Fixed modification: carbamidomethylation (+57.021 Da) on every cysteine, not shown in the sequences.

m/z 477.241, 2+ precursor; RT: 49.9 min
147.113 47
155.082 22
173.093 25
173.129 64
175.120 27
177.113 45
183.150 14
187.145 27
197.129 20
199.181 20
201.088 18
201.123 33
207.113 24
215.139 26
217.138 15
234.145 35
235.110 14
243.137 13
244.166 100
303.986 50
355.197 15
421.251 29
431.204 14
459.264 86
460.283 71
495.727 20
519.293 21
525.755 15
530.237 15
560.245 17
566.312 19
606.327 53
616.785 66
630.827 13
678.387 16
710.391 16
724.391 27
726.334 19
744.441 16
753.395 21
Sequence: EAFSFQPK (very high, 99%)
Modifications: none | Formula: C45H64N10O13 | Matched intensity: 25% | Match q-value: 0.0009 | Protein match: Ribosomal protein S6 kinase B2 (RPS6KB2, E1BLQ5) | Residues: 400-407 | Residues the ladder does not order: E1-A2, F5-Q6
Annotated peaks:
147.11: y1
173.09: a2
201.09: b2
244.17: y2
355.20: y3-NH3
519.29: y4
606.33: y5
753.40: y6

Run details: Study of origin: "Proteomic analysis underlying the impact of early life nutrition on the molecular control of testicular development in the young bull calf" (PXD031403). Sample from Bos taurus. Proteins were subjected to digestion with trypsin. Instrument = Q Exactive; fragmentation = HCD.